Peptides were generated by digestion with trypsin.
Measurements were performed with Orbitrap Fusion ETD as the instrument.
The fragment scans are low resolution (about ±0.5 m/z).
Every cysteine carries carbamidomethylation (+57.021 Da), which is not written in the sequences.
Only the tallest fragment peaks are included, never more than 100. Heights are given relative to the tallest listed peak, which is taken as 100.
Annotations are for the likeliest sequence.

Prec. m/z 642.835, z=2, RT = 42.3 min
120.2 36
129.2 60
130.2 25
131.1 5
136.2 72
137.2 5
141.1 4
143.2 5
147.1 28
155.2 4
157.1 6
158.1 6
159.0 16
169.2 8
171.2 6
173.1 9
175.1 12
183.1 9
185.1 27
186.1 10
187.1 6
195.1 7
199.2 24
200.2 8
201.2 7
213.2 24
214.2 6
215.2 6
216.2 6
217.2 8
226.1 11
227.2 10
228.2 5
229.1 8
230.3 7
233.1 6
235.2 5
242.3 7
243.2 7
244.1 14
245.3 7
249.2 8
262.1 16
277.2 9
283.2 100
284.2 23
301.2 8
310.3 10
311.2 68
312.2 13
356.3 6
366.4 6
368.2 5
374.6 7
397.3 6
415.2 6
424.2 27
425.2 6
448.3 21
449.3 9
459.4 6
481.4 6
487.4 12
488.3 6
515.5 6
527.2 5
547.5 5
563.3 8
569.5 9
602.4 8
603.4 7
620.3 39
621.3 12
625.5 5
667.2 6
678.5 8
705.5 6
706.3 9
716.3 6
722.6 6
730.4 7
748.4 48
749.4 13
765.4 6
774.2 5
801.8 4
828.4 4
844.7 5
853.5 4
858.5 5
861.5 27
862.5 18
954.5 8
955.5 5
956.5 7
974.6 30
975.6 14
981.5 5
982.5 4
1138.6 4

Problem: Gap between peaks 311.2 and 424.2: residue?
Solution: Spacing 113.0 -> leucine or isoleucine (L/I), residue mass 113.1.

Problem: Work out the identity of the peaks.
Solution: 147.1 (y1) | 262.1 (y2) | 448.3 (y3) | 563.3 (y4) | 620.3 (y5) | 748.4 (y6) | 861.5 (y7) | 974.6 (y8) | 569.5 (y9^2) | 311.2 (b2) | 424.2 (b3) | 722.6 (b6) | 1138.6 (b9) | 129.2 (y1-H2O) | 244.1 (y2-H2O) | 730.4 (y6-H2O) | 956.5 (y8-H2O) | 705.5 (b6-NH3) | 283.2 (a2) | 136.2 (immonium Y) | 159.0 (immonium W) | 425.2 (b3 isotope) | 621.3 (y5 isotope) | 749.4 (y6 isotope) | 862.5 (y7 isotope) | 975.6 (y8 isotope)

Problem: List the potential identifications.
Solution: FYLIKGDWDK, probability 99%